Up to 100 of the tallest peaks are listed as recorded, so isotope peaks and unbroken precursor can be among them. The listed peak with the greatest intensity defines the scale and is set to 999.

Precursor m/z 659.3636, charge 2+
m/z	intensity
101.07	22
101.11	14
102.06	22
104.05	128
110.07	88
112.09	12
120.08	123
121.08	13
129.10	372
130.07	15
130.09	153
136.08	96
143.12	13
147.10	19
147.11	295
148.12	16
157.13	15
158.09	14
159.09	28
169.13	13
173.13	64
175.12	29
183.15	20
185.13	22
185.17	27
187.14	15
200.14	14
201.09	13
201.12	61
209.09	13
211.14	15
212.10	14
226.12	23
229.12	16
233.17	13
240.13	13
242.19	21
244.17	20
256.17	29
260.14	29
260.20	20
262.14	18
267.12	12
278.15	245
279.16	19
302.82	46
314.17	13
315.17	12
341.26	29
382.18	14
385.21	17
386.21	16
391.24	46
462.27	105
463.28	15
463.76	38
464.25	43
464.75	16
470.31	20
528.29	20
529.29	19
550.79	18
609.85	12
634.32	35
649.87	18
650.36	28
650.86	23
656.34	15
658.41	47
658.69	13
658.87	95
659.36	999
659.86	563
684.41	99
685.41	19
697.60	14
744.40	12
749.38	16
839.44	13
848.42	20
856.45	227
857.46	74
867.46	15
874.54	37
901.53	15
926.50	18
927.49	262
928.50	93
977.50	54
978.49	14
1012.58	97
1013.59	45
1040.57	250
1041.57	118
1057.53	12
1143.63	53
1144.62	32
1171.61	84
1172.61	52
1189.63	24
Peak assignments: 147.11 (y1+), 278.15 (y2+), 391.24 (y3+), 462.27 (y4+), 634.32 (y6+), 848.42 (y8+), 201.12 (b2+), 470.31 (b4+), 684.41 (b6+), 856.45 (b8+), 927.49 (b9+), 464.25 (b9++), 1040.57 (b10+), 1171.61 (b11+), 129.10 (y1-H2O+), 130.09 (y1-NH3+), 260.14 (y2-H2O+), 550.79 (y10-NH3++), 173.13 (a2+), 1012.58 (a10+), 650.36 (p-H2O++), 659.36 (p++), 157.13 (int(AL-CO)), 185.13 (int(AL)), 101.11 (Imm-K), 104.05 (Imm-M), 112.09 (Imm-R-NH3), 148.12 (y1+ 13C), 279.16 (y2+ 13C), 463.28 (y4+ 13C), 464.75 (b9++ 13C), 650.86 (p-H2O++ 13C), 659.86 (p++ 13C), 685.41 (b6+ 13C), 857.46 (b8+ 13C), 928.50 (b9+ 13C), 1041.57 (b10+ 13C), 1172.61 (b11+ 13C)
Candidates, best first: {"SILRVDGDALMK": "near certain, 99%"}
Mods: none; Formula: C56H100N16O18S; Theoretical neutral mass: 1316.7122 Da; Explained intensity: 75%; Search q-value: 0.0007; Protein match: Protein LLP homolog (Llph, Q9D945); Organism: Mus musculus; Precursor neutral mass: 1316.713 Da

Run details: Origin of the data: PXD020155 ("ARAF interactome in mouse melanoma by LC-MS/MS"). Taxonomy: Mus musculus. Recorded for this sample: strain: NRAS-mutated mouse melanoma cells; material: cultured melanoma cells; medium: HAM F-12 with 10% fetal bovine serum; extract: anti-ARAF immunoprecipitation, on-bead tryptic digest. Digestion: trypsin. The spectra come from Q Exactive HF-X, and fragmentation was by HCD.